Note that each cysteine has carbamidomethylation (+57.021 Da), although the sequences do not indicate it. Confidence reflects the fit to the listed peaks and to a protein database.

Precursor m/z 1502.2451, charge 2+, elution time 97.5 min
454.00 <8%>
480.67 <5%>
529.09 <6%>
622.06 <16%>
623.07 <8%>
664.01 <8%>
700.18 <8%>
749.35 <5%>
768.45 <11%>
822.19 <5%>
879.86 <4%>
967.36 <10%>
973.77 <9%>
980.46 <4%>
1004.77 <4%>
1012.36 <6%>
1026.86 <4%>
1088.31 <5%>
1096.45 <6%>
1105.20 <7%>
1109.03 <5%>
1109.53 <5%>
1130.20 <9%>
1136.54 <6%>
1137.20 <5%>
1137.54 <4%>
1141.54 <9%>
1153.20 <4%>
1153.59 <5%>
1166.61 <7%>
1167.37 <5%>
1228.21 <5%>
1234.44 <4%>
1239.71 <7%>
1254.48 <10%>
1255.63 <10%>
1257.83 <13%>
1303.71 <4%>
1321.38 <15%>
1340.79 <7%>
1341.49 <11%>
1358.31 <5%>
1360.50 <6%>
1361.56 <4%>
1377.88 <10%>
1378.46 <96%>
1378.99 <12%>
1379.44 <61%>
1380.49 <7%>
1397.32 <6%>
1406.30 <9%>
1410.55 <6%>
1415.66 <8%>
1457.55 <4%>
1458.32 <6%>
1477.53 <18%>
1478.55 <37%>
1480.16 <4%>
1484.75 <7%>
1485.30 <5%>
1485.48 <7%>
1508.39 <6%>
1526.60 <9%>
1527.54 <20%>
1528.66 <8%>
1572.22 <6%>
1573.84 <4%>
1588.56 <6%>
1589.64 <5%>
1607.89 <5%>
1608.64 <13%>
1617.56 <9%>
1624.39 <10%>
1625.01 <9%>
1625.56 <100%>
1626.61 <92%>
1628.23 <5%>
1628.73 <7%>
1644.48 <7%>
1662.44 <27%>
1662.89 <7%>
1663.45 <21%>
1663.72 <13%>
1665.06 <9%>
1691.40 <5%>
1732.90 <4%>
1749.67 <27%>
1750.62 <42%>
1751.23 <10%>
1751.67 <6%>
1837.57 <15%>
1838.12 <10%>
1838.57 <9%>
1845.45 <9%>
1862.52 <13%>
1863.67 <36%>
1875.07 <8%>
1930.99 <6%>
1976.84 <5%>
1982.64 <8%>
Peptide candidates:
1. FVQDPLAEQILSGQVPDGSTVTVTSGSDR (90%)
Calculated monoisotopic mass: 3002.4833 Da
Backbone bonds with an ion: 9 of 28
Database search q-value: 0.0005
Stretches of unproven order: F1-V2, Q3-L6, A7-I10, G13-Q14, P16-V21, T22-V23, T24-R29
Fragment annotation: 1625.56 = b15; 1378.46 = y14; 1626.61 = b15 iso1; 1749.67 = y18; 1477.53 = y15; 622.06 = y6; 1608.64 = b15-NH3; 1378.99 = y27^2; 1341.49 = b12; 1254.48 = b11; 1141.54 = b10; 1526.60 = b14; 700.18 = b6; 623.07 = y6 iso1; 1588.56 = y16-NH3; 1360.50 = y14-H2O; 822.19 = y8; 1589.64 = y16-NH3 iso1; 1361.56 = y14-H2O iso1

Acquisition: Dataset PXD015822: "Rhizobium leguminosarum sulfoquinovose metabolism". The sample is from Rhizobium cf. leguminosarum. Sample conditions: material: whole cell lysate; treatment: sulfoquinovose. Proteolysis: trypsin. Spectra were acquired by CID fragmentation; the instrument was LTQ Orbitrap Elite. The fragment scans are low resolution (about ±0.5 m/z).